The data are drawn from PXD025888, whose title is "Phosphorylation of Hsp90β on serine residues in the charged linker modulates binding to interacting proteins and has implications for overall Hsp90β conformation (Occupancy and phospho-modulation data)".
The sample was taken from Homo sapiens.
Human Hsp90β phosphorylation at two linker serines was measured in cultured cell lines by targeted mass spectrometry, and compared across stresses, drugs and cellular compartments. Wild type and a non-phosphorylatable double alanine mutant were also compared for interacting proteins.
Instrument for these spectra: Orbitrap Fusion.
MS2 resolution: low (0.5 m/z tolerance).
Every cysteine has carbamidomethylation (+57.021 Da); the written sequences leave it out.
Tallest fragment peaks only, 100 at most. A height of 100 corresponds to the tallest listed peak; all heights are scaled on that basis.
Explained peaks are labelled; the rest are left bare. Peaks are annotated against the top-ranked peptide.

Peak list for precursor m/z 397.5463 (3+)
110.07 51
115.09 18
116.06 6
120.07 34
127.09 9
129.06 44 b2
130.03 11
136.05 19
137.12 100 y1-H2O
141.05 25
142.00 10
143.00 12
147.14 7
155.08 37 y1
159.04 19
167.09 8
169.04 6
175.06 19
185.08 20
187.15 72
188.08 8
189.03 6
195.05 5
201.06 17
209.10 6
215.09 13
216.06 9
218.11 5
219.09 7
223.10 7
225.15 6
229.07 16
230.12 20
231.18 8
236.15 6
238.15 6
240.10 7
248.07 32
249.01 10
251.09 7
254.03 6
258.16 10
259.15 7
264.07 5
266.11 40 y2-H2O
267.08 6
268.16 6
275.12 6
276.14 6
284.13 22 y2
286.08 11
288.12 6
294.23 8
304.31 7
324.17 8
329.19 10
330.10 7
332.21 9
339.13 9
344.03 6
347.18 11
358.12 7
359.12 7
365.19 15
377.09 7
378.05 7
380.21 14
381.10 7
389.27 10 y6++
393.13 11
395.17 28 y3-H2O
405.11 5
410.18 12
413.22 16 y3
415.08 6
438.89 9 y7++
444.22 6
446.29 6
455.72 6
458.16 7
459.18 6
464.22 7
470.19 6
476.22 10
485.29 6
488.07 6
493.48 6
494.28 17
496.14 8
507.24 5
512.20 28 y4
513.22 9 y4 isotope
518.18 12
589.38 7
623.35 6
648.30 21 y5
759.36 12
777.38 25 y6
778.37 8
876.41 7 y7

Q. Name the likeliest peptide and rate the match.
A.
* GAADVEK[Label:13C(6)15N(2)]VEEK[Label:13C(6)15N(2)] - 99%

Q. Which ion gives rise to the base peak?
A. That's y1-H2O at m/z 137.12, in other words the last residue (K), charge 1+ after loss of water.

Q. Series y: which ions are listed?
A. y1, y2, y3, y4, y5, y6 and y7.

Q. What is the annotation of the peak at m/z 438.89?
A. The peak at m/z 438.89 is y7++: the last 7 residues (VEKVEEK), charge 2+.